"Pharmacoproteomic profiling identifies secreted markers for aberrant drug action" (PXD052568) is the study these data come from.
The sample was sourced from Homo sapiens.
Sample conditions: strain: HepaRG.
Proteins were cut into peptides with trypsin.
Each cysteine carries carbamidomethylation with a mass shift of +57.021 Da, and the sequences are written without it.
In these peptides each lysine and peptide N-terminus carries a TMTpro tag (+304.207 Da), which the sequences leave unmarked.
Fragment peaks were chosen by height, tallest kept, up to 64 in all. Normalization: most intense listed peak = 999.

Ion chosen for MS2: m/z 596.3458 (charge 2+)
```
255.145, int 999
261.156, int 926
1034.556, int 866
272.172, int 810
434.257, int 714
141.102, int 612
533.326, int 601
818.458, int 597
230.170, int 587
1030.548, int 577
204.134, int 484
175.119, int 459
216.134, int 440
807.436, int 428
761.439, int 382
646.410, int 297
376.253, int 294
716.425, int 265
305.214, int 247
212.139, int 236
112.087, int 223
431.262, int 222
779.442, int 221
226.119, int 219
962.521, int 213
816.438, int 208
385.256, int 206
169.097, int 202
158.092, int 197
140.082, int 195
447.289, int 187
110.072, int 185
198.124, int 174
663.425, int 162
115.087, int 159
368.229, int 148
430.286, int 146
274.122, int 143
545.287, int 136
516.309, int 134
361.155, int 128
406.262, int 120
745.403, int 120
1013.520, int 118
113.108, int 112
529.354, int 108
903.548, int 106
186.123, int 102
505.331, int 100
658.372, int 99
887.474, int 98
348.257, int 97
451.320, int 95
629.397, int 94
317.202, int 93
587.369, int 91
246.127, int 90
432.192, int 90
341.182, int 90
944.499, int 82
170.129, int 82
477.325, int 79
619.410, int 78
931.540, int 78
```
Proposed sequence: AASLCLPR (confidence 99%)
Precursor mass error: +0.4 ppm; Source protein: P2X purinoceptor 4 (P2RX4, Q99571); Location: 266-273; Observed mass: 1190.677 Da; Order not fixed by the main ion series: none
Explained peaks:
imm. R-NH3: 112.087
y1-NH3: 158.092
y1: 175.119
y2-NH3: 255.145
y2: 272.172
intact tag: 305.214
a1: 348.257
int. SLC: 361.155
y3-NH3: 368.229
b1: 376.253
y3: 385.256
int. ASLC: 432.192
b2: 447.289
b3-H2O: 516.309
y4: 545.287
b4-H2O: 629.397
y5: 658.372
y6: 745.403
a5: 779.442
b5: 807.436
y7: 816.438